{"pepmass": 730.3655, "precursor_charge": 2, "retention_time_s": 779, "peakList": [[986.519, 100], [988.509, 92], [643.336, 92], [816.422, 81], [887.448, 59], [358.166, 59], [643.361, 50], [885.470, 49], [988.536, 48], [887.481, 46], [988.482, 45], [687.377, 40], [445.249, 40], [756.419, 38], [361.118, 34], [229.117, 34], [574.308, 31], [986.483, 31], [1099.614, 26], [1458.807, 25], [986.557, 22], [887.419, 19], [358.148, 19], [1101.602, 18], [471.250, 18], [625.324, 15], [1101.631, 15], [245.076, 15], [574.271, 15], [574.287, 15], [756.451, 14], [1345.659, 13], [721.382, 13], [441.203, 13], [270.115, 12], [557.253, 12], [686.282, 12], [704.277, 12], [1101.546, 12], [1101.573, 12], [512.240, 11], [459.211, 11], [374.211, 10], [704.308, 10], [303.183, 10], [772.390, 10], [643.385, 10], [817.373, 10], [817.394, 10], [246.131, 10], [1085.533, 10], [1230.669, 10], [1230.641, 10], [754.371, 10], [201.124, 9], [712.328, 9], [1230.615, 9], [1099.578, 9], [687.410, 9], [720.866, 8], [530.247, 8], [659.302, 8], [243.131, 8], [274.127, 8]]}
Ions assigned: 643.336 (y5) | 756.419 (y6) | 885.470 (y7) | 986.519 (y8) | 1099.614 (y9) | 361.118 (b3) | 817.373 (b7) | 625.324 (y5-H2O) | 686.282 (b6-H2O)
Proposed sequence: AEC[Carbamidomethyl]LTEIPEEIR
Assignment confidence: 90%
Theoretical neutral mass: 1458.7024 Da
Neutral mass: 1458.716 Da
Stretches of unproven order: A1-C3, P8-R12

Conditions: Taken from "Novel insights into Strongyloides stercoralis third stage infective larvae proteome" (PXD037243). Source species: Strongyloides stercoralis. 10,000 iL3 lysed in RapiGest/TEAB with sonication; reduced (TCEP), alkylated (iodoacetamide), trypsin-digested, C18 cleanup. Micro-LC (Halo C18) and nano-LC (PepMap C18) with TripleTOF 5600+ DDA; searched with ProteinPilot/Mascot against S. stercoralis UniProt. Sample conditions: material: infective third-stage larvae (iL3); time: 3 days agar plate culture; extract: RapiGest SF in TEAB lysate, tryptic digest. The digesting enzyme was trypsin. Spectra were acquired on TripleTOF 5600.